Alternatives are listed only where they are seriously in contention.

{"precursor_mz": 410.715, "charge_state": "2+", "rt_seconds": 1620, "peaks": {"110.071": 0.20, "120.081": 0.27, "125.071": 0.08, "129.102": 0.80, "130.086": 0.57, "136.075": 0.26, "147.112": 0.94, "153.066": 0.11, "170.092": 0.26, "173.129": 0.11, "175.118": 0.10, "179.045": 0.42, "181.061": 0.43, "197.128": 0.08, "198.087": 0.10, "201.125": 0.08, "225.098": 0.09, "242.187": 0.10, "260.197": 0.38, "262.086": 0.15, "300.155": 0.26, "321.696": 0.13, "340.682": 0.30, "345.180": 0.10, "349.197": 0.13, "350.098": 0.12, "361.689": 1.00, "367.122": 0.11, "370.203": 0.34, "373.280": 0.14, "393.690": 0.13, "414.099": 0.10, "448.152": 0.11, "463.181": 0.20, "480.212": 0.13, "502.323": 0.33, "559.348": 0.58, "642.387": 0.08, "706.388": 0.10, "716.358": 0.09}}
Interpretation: NM[Oxidation]GEILK (confidence 0.99)
Modified residues: oxidation on M2
Intensity explained: 47%
Backbone bonds with an ion: 6 of 6
Observed mass: 819.415 Da
Stretches of unproven order: none
Identified fragments: 147.11 -> y1 | 260.20 -> y2 | 373.28 -> y3 | 502.32 -> y4 | 559.35 -> y5 | 706.39 -> y6 | 262.09 -> b2 | 448.15 -> b4 | 129.10 -> y1-H2O | 130.09 -> y1-NH3 | 242.19 -> y2-H2O | 642.39 -> y6-CH4SO | 345.18 -> y6-NH3²⁺ | 198.09 -> b2-CH4SO | 300.16 -> internal-GEI

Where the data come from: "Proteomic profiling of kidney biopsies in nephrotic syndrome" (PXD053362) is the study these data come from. organism=Homo sapiens. Conditions of this sample: material: laser-microdissected kidney biopsy tissue (FFPE); clinical group: idiopathic nephrotic syndrome. Protein digestion was performed with trypsin. Tandem mass spectra were obtained on Orbitrap Exploris 480 by means of HCD fragmentation.